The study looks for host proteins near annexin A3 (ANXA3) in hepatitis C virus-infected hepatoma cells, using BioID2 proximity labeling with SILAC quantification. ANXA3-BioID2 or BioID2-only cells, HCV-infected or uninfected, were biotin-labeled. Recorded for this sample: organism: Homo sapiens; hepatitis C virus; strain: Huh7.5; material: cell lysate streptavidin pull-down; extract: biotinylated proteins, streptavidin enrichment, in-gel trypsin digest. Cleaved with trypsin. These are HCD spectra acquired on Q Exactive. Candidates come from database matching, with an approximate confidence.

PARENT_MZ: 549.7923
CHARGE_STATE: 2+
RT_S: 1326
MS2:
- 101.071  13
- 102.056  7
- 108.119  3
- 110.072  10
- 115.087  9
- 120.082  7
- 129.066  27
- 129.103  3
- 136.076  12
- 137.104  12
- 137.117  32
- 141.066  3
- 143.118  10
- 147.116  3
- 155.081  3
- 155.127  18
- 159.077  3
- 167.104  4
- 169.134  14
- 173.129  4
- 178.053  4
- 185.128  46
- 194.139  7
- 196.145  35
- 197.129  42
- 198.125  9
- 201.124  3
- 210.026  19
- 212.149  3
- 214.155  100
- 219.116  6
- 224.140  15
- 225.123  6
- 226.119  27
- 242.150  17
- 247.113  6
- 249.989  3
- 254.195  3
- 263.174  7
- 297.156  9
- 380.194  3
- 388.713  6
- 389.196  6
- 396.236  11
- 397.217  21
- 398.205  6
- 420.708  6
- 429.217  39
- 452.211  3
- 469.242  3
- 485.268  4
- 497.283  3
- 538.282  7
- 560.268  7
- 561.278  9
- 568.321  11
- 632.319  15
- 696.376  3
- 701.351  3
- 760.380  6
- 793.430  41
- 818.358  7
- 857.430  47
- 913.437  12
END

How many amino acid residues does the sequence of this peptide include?
10 amino acid residues.

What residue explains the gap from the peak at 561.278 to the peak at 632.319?
The distance between the peaks is 71.041, which fits the residue mass of alanine (A), 71.037.

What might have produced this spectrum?
QIPQATASM[Oxidation]K[Label:13C(6)15N(2)], probability 99%

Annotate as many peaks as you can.
101.071 (a1), 137.117 (y1-18), 155.127 (y1), 214.155 (a2), 224.140 (b2-18), 225.123 (b2-17), 242.150 (b2), 297.156 (int(PQA)), 389.196 (y3), 396.236 (y4-64), 397.217 (y8-64^2+), 398.205 (int(PQAT)), 420.708 (y8-17^2+), 429.217 (y8^2+), 469.242 (int(PQATA)), 497.283 (y5-64), 561.278 (y5), 568.321 (y6-64), 632.319 (y6), 696.376 (y7-64), 760.380 (y7), 793.430 (y8-64), 857.430 (y8)